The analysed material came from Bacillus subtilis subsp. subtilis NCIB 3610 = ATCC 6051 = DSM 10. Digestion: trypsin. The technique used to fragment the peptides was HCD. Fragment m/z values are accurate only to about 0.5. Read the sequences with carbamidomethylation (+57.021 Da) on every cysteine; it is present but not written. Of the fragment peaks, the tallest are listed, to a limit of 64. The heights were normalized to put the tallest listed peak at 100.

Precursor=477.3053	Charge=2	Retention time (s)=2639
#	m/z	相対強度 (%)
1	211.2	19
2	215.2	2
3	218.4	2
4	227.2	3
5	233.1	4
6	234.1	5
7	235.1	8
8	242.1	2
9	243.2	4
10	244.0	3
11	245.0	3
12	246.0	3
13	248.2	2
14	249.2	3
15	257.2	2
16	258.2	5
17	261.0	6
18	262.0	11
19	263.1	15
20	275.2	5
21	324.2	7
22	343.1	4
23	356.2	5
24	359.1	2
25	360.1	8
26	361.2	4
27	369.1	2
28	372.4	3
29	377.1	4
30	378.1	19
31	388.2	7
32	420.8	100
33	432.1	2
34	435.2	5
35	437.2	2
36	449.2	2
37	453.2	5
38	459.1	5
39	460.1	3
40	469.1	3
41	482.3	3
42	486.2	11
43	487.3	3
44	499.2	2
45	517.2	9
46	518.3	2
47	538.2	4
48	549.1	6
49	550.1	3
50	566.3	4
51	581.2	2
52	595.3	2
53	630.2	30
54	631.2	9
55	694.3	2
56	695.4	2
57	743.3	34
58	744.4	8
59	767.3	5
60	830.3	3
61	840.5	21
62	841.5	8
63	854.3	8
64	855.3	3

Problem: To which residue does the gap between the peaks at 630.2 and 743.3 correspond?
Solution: The step is 113.1; leucine or isoleucine (L/I) has residue mass 113.1 and matches it.

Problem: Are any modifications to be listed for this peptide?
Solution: No, none.

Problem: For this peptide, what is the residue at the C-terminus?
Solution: K, that is, lysine.

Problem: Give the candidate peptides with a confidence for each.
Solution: LPLLELQK, very strong, 99%

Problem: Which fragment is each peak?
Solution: 275.2 y2 | 388.2 y3 | 517.2 y4 | 630.2 y5 | 743.3 y6 | 840.5 y7 | 420.8 y7^2+ | 211.2 b2 | 324.2 b3 | 437.2 b4 | 566.3 b5 | 499.2 y4-18 | 518.3 y4 isotope | 631.2 y5 isotope | 744.4 y6 isotope | 841.5 y7 isotope

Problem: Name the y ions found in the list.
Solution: y2, y3, y4, y5, y6 and y7.

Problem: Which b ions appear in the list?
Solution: b2, b3, b4 and b5.

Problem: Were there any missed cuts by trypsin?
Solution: Missed cleavages: none.